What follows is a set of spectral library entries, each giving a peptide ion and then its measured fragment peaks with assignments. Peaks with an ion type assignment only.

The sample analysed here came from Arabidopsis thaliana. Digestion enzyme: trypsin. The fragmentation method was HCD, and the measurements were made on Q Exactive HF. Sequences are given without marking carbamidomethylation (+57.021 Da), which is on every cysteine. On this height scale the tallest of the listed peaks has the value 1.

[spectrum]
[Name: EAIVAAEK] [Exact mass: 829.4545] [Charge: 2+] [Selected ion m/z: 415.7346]
129.102, 0.29 [y1-18]
130.086, 0.19 [y1-17]
143.081, 0.16 [internal AA]
143.118, 0.07 [internal VA-28]
147.113, 0.41 [y1]
157.133, 0.07 [internal AI-28]
171.113, 0.17 [internal VA]
173.092, 0.39 [a2]
183.076, 0.22 [b2-18]
185.129, 0.03 [internal AI]
185.165, 0.21 [internal IV-28]
201.087, 0.30 [b2]
213.159, 0.10 [internal IV]
242.149, 0.17 [internal VAA]
258.144, 0.46 [y2-18]
272.124, 0.09 [internal AAE]
276.155, 0.36 [y2]
284.196, 0.10 [internal AIV]
296.160, 0.11 [b3-18]
314.170, 0.02 [b3]
329.181, 0.02 [y3-18]
347.192, 0.47 [y3]
355.232, 0.03 [internal AIVA]
371.192, 0.08 [internal VAAE]
395.228, 0.04 [b4-18]
400.219, 0.03 [y4-18]
418.229, 1.00 [y4]
499.285, 0.02 [y5-18]
517.297, 0.64 [y5]
630.381, 0.13 [y6]
701.418, 0.02 [y7]
Match probability: 99%